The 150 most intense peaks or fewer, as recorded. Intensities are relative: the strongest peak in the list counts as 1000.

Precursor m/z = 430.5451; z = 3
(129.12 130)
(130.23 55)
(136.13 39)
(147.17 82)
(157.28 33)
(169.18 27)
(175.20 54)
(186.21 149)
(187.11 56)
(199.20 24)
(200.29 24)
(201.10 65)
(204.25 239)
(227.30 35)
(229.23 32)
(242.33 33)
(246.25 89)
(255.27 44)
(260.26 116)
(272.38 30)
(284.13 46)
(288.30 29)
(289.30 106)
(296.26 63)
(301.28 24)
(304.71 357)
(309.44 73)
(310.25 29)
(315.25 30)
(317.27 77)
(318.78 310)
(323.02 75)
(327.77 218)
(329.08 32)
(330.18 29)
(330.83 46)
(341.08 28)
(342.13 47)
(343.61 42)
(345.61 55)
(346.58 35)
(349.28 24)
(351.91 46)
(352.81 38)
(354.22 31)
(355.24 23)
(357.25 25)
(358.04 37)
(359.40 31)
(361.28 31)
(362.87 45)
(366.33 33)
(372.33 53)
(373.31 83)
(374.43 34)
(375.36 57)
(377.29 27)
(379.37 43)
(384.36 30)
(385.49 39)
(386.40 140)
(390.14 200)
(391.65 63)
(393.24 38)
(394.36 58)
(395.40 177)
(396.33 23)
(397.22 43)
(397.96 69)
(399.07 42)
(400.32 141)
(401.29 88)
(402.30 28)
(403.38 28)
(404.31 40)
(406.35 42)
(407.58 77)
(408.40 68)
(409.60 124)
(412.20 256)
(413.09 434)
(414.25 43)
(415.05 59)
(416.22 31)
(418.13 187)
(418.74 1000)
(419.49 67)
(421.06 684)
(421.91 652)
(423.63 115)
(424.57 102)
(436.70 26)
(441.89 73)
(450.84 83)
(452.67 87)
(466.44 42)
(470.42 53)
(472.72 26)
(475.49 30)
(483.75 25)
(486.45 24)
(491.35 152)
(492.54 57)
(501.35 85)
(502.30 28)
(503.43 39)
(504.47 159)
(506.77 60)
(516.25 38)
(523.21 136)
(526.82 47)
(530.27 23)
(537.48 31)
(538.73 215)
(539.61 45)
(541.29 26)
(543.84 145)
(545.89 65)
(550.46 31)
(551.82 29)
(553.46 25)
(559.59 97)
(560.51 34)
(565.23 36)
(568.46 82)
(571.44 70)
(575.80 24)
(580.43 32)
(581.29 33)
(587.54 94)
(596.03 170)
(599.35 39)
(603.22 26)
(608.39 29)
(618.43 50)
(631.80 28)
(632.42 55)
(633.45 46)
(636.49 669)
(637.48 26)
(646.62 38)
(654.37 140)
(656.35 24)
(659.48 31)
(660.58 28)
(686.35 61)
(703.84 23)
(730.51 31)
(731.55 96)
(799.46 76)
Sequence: ANHEAIYTTNR, 99%
Modified residues: none
Monoisotopic mass: 1288.6160 Da
Mass error: -2.0 ppm
Intensity explained: 21%
Cleavages seen: 7 of 10
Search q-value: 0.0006
What each peak is: 175.20 is y1+ | 186.21 is b2+ | 246.25 is y4++ | 289.30 is y2+ | 318.78 is b6++ | 327.77 is y5++ | 373.31 is y3-NH3+ | 390.14 is y3+ | 400.32 is b7++ | 450.84 is b8++ | 491.35 is y4+ | 492.54 is y4+ M+1 | 501.35 is b9++ | 523.21 is b5+ | 636.49 is b6+ | 637.48 is b6+ M+1 | 654.37 is y5+ | 799.46 is b7+

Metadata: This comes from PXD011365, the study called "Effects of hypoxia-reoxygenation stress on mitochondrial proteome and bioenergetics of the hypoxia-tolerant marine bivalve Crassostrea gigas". Sample origin: Magallana gigas. Conditions of this sample: material: gill mitochondria. Proteins were proteolysed with trypsin. How were the ions fragmented? By CID. Fragment tolerance: 0.5 m/z.